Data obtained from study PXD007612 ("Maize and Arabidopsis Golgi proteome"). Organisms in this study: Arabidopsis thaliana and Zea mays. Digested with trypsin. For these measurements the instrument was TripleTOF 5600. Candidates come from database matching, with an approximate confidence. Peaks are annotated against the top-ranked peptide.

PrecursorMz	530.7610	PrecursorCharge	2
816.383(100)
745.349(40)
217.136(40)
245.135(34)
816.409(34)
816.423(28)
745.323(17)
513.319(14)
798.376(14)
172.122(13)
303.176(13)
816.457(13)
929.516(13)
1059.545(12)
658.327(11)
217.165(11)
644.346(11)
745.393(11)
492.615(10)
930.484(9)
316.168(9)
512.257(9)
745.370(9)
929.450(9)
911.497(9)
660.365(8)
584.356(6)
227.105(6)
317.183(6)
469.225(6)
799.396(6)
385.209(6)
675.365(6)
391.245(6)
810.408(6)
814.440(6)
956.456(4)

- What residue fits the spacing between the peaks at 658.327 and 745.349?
  The match is serine (S): gap 87.022, residue mass 87.032.

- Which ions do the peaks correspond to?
  816.383 y7, 745.349 y6, 217.136 a2, 245.135 b2, 798.376 y7-H2O, 303.176 y2, 658.327 y5, 316.168 b3, 512.257 y4-NH3, 929.450 y8, 227.105 internal EP

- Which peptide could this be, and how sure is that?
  {"MLASEPEQR": "99%"}

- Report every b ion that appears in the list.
  b2 and b3.

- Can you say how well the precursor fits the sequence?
  The calculated m/z is 530.7582, so the error is +5.2 ppm.

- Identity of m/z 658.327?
  For m/z 658.327, the assignment is y5: the last 5 residues (EPEQR), charge 1+.

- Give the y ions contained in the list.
  y2, y5, y6, y7 and y8.